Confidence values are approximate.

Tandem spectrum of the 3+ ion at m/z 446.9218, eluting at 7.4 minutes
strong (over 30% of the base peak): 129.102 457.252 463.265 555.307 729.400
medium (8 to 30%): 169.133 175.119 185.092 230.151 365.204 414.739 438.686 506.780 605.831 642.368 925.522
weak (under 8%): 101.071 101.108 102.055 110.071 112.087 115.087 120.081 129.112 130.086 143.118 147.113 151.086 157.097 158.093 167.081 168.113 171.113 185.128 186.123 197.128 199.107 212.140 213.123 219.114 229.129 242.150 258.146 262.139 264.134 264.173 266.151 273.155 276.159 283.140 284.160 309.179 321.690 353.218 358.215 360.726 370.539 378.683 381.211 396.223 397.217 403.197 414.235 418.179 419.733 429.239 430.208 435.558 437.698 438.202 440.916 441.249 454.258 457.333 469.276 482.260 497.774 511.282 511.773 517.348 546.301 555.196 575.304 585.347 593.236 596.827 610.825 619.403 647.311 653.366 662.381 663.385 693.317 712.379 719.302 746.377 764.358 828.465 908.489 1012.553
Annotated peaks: 175.12 y1 +R; 457.25 y4 +PNA; 229.13 y4^2; 585.35 y5 +K; 642.37 y6 +G; 321.69 y6^2; 729.40 y7 +S; 365.20 y7^2; 828.47 y8 +V; 414.74 y8^2; 925.52 y9 +P; 463.27 y9^2; 1012.55 y10 +S; 506.78 y10^2; 555.31 y11^2 +P; 370.54 y11^3; 605.83 y12^2 +T; 230.15 b2 +KT; 414.24 b4 +PS; 511.28 b5 +P; 158.09 y1-NH3; 712.38 y7-NH3; 908.49 y9-NH3; 454.26 y9-H2O^2; 497.77 y10-H2O^2; 546.30 y11-H2O^2; 596.83 y12-H2O^2; 212.14 b2-H2O; 213.12 b2-NH3; 396.22 b4-H2O; 199.11 b4-NH3^2; 101.11 a1; 440.92 p-H2O^3; 441.25 p-NH3^3; 157.10 internal-PS-CO; 167.08 internal-PS-H2O; 169.13 internal-PV-CO; 185.09 internal-PS; 186.12 internal-GK; 197.13 internal-PV; 266.15 internal-SPV-H2O; 273.16 internal-SGK; 283.14 internal-PNA; 284.16 internal-SPV; 381.21 internal-PSPV; 397.22 internal-GKPN; 469.28 internal-PVSGK; 112.09 R-NH3 immonium
Assignment: KTPSPVSGKPNAR
Est. probability: 0.99
Also possible: none in contention
Mods: none | Monoisotopic mass: 1337.7415 Da | Mass error: +1.5 ppm | Bond coverage: 10 of 12 | Protein match: Uncharacterized protein (Amuc_0919, B2UQL6) | Position in protein: 93-105

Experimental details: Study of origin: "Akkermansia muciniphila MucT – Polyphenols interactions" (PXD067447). Sample source (organism): Akkermansia muciniphila ATCC BAA-835. Recorded for this sample: strain: MucT (ATCC BAA-835); material: cells; medium: basal medium; treatment: vehicle control; time: 21 h. Cleaved with trypsin. Instrument: Orbitrap Exploris 480 (fragmentation by HCD).